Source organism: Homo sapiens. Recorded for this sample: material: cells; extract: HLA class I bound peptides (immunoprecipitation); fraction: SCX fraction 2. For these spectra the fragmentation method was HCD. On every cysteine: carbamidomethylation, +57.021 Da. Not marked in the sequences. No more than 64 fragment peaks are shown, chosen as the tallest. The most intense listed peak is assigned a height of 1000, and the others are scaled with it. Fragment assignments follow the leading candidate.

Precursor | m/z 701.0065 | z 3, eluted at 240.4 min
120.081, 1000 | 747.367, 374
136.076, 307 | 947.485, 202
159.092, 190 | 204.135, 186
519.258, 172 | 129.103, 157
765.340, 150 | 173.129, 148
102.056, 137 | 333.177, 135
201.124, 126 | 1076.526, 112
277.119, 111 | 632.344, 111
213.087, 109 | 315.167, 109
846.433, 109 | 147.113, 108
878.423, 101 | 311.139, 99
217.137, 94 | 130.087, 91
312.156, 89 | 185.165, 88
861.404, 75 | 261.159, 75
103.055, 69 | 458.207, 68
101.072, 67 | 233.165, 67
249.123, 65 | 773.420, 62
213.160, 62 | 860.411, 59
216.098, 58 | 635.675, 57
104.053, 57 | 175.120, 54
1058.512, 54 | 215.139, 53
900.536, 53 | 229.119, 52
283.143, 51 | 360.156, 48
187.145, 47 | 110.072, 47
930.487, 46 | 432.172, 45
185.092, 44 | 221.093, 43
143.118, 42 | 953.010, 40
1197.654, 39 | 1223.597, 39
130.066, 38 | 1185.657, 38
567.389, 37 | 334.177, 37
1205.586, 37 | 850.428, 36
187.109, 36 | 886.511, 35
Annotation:
120.08: imm F
747.37: y6
136.08: imm Y
947.49: y8
159.09: imm W
204.14: y2
519.26: y4
129.10: y1-H2O
765.34: b7
173.13: int. TV-CO
102.06: imm E
333.18: y3
201.12: int. TV
1076.53: y9
277.12: int. FQ(deam)
632.34: y5
315.17: y3-H2O
846.43: y7
147.11: y1
878.42: b8
130.09: y1-NH3
861.40: b8-NH3
261.16: int. IF
233.17: int. IF-CO
249.12: int. FQ(deam)-CO
860.41: b8-H2O
216.10: int. NT
1058.51: y9-H2O
229.12: int. DI
432.17: int. NTTD
221.09: b2
1223.60: y10
334.18: b3
1205.59: y10-H2O
850.43: a8
187.11: y2-NH3
Best candidate: YGINTTDIFQ(deam)TVDLWEGK
Match confidence: very high
Calculated monoisotopic mass: 2100.0052 Da; Precursor error: -3.6 ppm; Organism: Homo sapiens; Residues the ladder does not order: Y1-G2, N4-D7